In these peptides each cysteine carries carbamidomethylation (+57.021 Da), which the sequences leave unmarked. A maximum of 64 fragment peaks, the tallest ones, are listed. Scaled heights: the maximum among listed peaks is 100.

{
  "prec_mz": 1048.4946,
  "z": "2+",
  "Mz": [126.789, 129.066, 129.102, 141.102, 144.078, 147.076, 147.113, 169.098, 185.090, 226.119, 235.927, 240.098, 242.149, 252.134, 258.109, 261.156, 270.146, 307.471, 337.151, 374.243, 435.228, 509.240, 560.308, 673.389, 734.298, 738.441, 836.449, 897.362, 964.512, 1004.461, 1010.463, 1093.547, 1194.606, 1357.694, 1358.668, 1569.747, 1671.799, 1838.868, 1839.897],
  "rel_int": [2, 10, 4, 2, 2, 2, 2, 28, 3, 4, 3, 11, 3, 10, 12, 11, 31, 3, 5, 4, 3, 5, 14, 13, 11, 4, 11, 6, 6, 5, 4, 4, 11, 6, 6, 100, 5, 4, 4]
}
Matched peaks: y1-H2O at 129.102; int(PA-CO) at 141.102; y1 at 147.113; int(PA) at 169.098; int(QP) at 226.119; b2-H2O at 240.098; int(PAT-H2O) at 252.134; b2 at 258.109; y2 at 261.156; int(PAT) at 270.146; b3-H2O at 337.151; y3 at 374.243; b5-H2O at 509.240; y5 at 560.308; y6 at 673.389; int(PDYTEQ) at 734.298; y7 at 836.449; y8 at 964.512; y9 at 1093.547; y10 at 1194.606; y13 at 1569.747; y16 at 1838.868
Sequence: EQPATPDYTEQYIGEINK - 0.99
Modifications: none | Elemental formula: C92H138N22O34 | Theoretical neutral mass: 2094.9746 Da | Precursor mass error: +0.0 ppm | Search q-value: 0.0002 | From protein: Protein lava lamp-like (LOC113508037, A0A7E5X0V2) | Organism: Trichoplusia ni | Measured neutral mass: 2094.975 Da

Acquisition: The study's record names Spodoptera frugiperda and Trichoplusia ni. Sample conditions: strain: High Five; material: cells; extract: tryptic peptides, high pH reversed-phase prefractionated; method: MaxQuant Andromeda peak list, HCD FTMS. The digesting enzyme was trypsin. Fragment m/z values are singly charged equivalents where a charge could be assigned, and as recorded otherwise.